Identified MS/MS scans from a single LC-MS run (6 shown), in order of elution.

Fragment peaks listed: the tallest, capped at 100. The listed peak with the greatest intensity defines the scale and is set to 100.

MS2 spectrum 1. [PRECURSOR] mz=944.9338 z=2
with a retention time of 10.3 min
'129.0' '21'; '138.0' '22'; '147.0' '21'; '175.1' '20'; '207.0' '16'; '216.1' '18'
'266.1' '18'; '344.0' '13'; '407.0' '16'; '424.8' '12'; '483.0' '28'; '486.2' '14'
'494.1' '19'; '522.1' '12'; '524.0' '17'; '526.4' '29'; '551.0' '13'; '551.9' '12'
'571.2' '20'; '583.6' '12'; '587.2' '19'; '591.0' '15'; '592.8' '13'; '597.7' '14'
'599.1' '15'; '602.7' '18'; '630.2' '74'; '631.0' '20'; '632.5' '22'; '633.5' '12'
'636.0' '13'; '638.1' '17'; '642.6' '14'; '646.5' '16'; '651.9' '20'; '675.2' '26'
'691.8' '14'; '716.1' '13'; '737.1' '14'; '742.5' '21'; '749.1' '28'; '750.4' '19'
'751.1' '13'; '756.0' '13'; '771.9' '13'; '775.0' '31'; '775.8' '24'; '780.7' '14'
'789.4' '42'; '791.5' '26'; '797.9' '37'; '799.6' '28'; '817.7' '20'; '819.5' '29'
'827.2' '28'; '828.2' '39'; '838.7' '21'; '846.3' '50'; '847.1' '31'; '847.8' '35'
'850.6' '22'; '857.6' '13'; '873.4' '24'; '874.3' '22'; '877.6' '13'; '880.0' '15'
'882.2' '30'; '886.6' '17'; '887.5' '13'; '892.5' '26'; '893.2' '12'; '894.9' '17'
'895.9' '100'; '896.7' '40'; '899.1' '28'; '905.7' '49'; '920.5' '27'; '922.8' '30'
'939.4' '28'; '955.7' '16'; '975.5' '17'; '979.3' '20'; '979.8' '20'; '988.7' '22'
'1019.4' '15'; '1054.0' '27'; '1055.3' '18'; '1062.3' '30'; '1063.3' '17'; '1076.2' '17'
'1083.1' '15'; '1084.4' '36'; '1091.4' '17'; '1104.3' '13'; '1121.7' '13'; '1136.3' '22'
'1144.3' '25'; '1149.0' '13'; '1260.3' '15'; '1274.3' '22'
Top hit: LREESPDSETDNQVNR - 85%
Annotation:
175.1  y1
587.2  a5
630.2  y5
827.2  b7
846.3  y7
847.1  y7 isotope
975.5  y8
1062.3  y9
1063.3  y9 isotope
1144.3  b10
1274.3  y11

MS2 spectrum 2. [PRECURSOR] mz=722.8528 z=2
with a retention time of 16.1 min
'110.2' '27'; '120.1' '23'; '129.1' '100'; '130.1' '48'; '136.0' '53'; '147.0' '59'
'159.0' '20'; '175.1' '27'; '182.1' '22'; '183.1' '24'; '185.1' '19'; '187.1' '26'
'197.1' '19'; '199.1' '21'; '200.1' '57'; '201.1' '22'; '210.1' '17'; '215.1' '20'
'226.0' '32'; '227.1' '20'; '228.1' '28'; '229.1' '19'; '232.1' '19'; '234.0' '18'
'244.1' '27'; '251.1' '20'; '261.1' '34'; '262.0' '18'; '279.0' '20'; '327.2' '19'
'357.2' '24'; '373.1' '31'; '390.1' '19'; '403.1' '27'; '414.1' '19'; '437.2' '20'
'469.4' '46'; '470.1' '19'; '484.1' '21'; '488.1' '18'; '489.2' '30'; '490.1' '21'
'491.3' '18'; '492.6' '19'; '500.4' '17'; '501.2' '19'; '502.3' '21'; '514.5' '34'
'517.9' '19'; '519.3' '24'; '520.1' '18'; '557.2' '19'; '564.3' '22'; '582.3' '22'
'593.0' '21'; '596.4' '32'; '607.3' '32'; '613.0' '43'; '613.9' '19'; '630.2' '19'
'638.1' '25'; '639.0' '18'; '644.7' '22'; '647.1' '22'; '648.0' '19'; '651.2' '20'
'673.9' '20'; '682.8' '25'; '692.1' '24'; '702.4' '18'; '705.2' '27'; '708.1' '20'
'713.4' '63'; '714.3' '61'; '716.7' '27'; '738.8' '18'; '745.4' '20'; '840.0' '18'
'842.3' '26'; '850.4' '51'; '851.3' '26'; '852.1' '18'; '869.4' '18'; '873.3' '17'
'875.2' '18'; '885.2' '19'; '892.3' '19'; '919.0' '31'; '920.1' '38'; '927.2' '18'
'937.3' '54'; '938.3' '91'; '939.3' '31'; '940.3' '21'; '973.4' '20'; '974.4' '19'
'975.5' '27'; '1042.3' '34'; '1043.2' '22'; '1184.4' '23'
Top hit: NIRPMWEDAANK - 99%
Annotation:
129.1  y1-H2O
147.0  y1
159.0  Imm-W
200.1  a2
210.1  b2-H2O
228.1  b2
244.1  y2-NH3
261.1  y2
403.1  y4
647.1  y6
713.4  precursor-H2O 2+
1042.3  b8
1043.2  b8 isotope
1184.4  b10

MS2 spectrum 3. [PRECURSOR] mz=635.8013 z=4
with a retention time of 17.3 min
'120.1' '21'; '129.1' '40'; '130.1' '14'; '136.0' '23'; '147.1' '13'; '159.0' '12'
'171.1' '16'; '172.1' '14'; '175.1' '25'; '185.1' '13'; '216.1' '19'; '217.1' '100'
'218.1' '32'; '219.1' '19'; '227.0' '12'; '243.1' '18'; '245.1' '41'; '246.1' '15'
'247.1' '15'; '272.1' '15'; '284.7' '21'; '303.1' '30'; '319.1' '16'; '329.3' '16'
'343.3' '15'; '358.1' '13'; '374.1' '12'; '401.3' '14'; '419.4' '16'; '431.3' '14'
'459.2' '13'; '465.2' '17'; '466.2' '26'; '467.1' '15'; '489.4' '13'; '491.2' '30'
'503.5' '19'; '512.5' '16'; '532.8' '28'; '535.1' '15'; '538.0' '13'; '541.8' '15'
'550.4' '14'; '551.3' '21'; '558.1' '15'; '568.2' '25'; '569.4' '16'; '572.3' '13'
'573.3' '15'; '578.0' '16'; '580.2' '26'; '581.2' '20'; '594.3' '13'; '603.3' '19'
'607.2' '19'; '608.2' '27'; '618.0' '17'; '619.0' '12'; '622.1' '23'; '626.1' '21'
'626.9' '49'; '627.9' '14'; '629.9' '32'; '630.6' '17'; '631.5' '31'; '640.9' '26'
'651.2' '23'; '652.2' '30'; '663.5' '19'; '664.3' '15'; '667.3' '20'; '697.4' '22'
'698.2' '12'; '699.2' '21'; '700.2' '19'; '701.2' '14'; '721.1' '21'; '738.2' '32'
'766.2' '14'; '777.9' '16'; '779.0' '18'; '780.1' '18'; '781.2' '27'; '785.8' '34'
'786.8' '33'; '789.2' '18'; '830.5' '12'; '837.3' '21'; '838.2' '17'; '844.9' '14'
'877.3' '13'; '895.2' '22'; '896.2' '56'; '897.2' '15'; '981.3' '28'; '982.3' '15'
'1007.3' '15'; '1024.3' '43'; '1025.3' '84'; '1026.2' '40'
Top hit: RC[Carbamidomethyl]AYHNENGLIEDMVAVHQQR - 99%
Annotation:
129.1  a1
136.0  Imm-Y
175.1  y1
303.1  y2
431.3  y3
466.2  b7 2+
551.3  b4 or y4-NH3
568.2  y4
608.2  b10 2+
631.5  precursor-H2O 4+
663.5  y11 2+
667.3  y5
738.2  y6
837.3  y7

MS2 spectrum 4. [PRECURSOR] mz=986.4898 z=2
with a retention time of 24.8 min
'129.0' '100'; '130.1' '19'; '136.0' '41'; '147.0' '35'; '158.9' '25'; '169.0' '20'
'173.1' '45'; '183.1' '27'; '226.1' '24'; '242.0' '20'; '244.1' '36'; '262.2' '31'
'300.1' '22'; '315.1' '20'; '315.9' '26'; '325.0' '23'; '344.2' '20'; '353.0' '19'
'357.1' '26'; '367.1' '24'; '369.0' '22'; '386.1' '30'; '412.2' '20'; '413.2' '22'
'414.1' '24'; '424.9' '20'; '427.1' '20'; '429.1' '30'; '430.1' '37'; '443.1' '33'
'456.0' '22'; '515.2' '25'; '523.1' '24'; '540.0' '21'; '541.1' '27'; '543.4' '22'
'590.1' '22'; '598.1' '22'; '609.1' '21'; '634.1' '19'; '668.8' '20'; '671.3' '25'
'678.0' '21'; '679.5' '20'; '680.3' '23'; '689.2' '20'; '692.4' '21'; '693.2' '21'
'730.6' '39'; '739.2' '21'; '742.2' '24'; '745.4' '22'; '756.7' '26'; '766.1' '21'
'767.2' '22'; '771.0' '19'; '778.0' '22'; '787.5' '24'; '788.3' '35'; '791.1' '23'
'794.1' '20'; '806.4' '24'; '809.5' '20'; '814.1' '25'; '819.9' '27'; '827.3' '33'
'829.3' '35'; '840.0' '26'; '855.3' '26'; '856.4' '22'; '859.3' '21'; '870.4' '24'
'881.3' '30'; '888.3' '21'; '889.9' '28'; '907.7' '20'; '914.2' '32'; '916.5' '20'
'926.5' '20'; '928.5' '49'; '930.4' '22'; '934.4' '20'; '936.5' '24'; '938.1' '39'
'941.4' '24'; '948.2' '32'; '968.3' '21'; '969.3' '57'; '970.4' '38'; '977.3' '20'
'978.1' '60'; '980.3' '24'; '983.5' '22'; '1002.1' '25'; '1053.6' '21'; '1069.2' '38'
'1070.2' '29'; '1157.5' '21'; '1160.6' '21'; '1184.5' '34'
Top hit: DAKDC[Carbamidomethyl]VVDVDLGLEGPAAK - 98%
Annotation:
129.0  y1-H2O
147.0  y1
158.9  a2
169.0  b2-H2O
315.1  b3
386.1  y4
430.1  b4
443.1  y5
590.1  b5
689.2  b6
742.2  y8
788.3  b7
829.3  y16 2+
855.3  y9
970.4  y10
1184.5  y12

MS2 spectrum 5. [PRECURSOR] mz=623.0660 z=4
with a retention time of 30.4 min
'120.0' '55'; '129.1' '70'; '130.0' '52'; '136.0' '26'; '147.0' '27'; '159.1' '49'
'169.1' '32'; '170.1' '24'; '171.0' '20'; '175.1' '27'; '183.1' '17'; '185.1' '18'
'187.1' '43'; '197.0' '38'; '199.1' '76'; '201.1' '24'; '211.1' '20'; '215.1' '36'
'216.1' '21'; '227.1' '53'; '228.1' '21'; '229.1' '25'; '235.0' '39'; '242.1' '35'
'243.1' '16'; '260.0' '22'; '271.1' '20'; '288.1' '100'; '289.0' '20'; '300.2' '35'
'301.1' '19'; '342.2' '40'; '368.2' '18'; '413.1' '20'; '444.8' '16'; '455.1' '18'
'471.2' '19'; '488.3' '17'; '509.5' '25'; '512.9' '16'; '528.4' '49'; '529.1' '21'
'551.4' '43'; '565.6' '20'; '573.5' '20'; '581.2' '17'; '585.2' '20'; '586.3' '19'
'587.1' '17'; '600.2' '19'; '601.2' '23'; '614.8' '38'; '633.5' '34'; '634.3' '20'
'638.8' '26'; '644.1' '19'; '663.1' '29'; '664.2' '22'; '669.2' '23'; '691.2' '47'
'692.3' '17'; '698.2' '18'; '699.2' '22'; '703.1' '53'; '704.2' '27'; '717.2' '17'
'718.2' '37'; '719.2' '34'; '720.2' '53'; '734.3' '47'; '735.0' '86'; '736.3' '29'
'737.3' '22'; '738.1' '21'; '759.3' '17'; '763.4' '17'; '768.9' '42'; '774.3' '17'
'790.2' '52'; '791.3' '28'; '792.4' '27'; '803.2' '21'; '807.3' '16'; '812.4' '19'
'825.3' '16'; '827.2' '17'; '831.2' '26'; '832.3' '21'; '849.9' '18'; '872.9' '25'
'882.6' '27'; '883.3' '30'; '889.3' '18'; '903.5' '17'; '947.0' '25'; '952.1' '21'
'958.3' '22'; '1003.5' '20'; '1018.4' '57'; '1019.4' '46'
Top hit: WTPVIKDIMEDC[Carbamidomethyl]IEDKLDLR - 99%
Annotation:
159.1  Imm-W
175.1  y1
260.0  a2
288.1  y2 or b2
638.8  y10 2+
735.0  y18 3+ or b18 3+
759.3  y6
768.9  y12 2+
947.0  y15 2+
1003.5  y16 2+

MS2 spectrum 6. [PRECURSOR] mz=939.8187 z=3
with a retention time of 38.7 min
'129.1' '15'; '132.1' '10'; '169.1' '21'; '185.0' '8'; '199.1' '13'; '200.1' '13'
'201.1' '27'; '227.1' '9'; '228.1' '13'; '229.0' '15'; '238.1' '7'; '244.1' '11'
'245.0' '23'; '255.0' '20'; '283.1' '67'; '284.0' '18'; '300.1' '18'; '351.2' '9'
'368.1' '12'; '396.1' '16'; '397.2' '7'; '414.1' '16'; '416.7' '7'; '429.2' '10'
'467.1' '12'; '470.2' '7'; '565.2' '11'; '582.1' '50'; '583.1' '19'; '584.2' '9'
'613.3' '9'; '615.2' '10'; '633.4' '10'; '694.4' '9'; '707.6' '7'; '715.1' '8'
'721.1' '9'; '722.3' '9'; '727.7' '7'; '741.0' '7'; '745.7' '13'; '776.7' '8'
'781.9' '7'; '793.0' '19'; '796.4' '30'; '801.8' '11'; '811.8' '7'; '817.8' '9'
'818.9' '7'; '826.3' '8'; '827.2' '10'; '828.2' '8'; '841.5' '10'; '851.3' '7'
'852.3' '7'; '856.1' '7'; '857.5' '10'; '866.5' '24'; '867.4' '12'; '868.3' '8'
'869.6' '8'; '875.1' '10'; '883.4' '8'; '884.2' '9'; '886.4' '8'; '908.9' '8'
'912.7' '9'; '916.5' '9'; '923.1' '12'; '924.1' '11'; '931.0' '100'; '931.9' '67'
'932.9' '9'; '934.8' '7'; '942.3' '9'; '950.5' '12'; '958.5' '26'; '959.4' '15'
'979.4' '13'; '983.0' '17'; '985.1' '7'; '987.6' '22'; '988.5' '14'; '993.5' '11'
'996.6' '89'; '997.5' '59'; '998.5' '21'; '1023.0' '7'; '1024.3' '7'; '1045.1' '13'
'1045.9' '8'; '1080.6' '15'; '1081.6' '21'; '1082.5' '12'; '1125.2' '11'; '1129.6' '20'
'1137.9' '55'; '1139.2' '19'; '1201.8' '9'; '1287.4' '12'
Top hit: ILKDIEQFYHTTIEEMPANIADLI - 99%
Annotation:
132.1  y1
199.1  a2
227.1  b2 or y2-H2O
245.0  y2
470.2  b4
565.2  b5-H2O
694.4  b6-H2O
793.0  b13-H2O 2+
796.4  b20 3+
801.8  b13 2+
826.3  y8
857.5  b14-H2O 2+
866.5  b14 2+
931.0  b15 2+
987.6  b8 or b16-H2O 2+
996.6  b16 2+
1080.6  b18 2+
1137.9  b19 2+

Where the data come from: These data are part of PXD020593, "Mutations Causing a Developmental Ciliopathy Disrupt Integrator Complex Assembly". The study's record names Drosophila melanogaster and Homo sapiens. Recorded for this sample: strain: S2. Proteins were subjected to digestion with trypsin. Data were collected on Orbitrap Fusion. The fragment scans are low resolution (about ±0.5 m/z).